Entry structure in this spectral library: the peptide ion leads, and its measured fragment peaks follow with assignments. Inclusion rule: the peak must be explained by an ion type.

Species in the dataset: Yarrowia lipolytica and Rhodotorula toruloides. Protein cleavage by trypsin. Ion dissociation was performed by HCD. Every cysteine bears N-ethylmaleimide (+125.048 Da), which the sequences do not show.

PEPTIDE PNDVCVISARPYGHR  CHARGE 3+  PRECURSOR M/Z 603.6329
```
Peak: 157.107 / 2 (y1-H2O)
Peak: 175.117 / 16 (y1)
Peak: 184.107 / 5 (a2)
Peak: 212.101 / 16 (b2)
Peak: 230.076 / 3 (int ND)
Peak: 310.103 / 3 (b3-NH3)
Peak: 327.128 / 19 (b3)
Peak: 398.202 / 3 (a4)
Peak: 409.171 / 2 (b4-NH3)
Peak: 426.194 / 3 (b4)
Peak: 472.245 / 9 (y8 2+)
Peak: 528.787 / 13 (y9 2+)
Peak: 578.323 / 11 (y10 2+)
Peak: 597.626 / 3 (p-H2O 3+)
Peak: 597.958 / 16 (p-NH3 3+)
Peak: 629.316 / 8 (y5)
Peak: 692.350 / 67 (y11 2+)
Peak: 741.884 / 39 (y12 2+)
Peak: 790.395 / 2 (y13-H2O 2+)
Peak: 790.883 / 4 (y13-NH3 2+)
Peak: 799.398 / 68 (y13 2+)
Peak: 847.410 / 4 (y14-H2O 2+)
Peak: 847.907 / 13 (y14-NH3 2+)
Peak: 856.420 / 100 (y14 2+)
Peak: 926.463 / 6 (y8-NH3)
Peak: 1039.541 / 2 (y9-NH3)
```
Confidence in the match: 99%

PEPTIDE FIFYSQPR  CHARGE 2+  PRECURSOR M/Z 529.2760
```
Peak: 120.081 / 27 (imm(F))
Peak: 136.075 / 7 (imm(Y))
Peak: 175.119 / 2 (y1)
Peak: 233.165 / 53 (a2)
Peak: 255.145 / 3 (y2-NH3)
Peak: 261.160 / 18 (b2)
Peak: 272.172 / 3 (y2)
Peak: 283.144 / 5 (int FY-CO)
Peak: 311.139 / 2 (int FY)
Peak: 399.198 / 2 (y6 2+)
Peak: 400.229 / 1 (y3)
Peak: 408.228 / 3 (b3)
Peak: 487.263 / 15 (y4)
Peak: 650.326 / 27 (y5)
Peak: 779.390 / 2 (y6-H2O)
Peak: 797.393 / 100 (y6)
Peak: 910.474 / 4 (y7)
```
Confidence in the match: 99%